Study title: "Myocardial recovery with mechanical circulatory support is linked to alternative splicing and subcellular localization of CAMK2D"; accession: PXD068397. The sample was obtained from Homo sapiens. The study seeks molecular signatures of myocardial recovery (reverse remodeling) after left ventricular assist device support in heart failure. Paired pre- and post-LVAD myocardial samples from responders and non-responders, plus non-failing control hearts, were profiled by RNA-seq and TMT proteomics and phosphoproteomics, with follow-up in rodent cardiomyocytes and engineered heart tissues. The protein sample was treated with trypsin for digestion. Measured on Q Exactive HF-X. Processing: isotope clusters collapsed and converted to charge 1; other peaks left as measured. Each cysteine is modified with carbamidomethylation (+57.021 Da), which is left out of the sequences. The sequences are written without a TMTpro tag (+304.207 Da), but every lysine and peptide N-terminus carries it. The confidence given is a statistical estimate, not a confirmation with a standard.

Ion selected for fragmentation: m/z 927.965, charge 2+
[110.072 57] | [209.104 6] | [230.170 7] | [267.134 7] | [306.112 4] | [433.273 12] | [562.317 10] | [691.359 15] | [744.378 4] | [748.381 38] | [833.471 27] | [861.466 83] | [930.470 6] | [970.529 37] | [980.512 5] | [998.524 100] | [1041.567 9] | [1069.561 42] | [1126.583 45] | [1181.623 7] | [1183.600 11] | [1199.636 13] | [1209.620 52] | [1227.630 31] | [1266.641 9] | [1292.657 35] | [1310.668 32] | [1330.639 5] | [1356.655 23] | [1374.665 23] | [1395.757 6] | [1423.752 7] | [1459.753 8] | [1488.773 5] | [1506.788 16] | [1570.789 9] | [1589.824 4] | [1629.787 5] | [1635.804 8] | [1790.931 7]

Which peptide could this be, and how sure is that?
QEEGLHAGTM(ox)LTTF - 99%

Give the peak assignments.
110.072,imm(H)
209.104,internal HA
267.134,y2
306.112,internal GTM(ox)
433.273,b1
562.317,b2
691.359,b3
744.378,b11²⁺
748.381,b4
833.471,a5
861.466,b5
930.470,y9-CH4SO
970.529,a6
980.512,b6-H2O
998.524,b6
1041.567,a7
1069.561,b7
1126.583,b8
1199.636,a9
1209.620,b9-H2O
1227.630,b9
1310.668,b10-CH4SO
1356.655,b10-H2O
1374.665,b10
1423.752,b11-CH4SO
1570.789,b12-H2O

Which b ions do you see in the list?
b1, b2, b3, b4, b5, b6, b7, b8, b9, b10 and b11.